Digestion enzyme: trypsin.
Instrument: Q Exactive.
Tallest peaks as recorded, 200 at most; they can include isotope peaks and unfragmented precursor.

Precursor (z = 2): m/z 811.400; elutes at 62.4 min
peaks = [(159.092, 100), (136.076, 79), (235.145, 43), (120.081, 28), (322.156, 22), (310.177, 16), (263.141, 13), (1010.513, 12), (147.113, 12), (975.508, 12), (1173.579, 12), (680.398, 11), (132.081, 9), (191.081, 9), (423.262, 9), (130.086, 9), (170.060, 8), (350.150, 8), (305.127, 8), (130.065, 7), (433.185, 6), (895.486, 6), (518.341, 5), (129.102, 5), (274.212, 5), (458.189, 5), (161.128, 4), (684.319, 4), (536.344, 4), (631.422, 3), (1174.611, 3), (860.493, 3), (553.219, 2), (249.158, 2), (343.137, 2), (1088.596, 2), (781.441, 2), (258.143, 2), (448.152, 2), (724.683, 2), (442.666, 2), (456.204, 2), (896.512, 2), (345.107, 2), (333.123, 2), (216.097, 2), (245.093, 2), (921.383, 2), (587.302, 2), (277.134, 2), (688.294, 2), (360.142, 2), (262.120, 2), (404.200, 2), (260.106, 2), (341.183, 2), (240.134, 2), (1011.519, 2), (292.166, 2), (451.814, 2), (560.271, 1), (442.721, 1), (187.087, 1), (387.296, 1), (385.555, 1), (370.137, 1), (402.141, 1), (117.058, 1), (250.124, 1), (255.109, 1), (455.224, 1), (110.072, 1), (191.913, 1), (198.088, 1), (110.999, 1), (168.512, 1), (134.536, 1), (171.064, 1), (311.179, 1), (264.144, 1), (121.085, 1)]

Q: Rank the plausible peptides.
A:
* VYWYDNTGSLLYK [0.99]

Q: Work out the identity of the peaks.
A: 147.113 [y(1)] | 310.177 [y(2)] | 423.262 [y(3)] | 536.344 [y(4)] | 680.398 [y(6)] | 781.441 [y(7)] | 895.486 [y(8)] | 1010.513 [y(9)] | 1173.579 [y(10)] | 587.302 [y(10)++] | 263.141 [b(2)] | 129.102 [y(1)-H2O] | 130.086 [y(1)-NH3] | 292.166 [y(2)-H2O] | 235.145 [a(2)] | 198.088 [int(NT-H2O)] | 216.097 [int(NT)] | 240.134 [int(GSL-H2O)] | 258.143 [int(GSL)] | 322.156 [int(YW-CO)] | 350.150 [int(YW)] | 136.076 [Imm-Y] | 159.092 [Imm-W] | 264.144 [b(2) M+1] | 311.179 [y(2) M+1] | 1011.519 [y(9) M+1]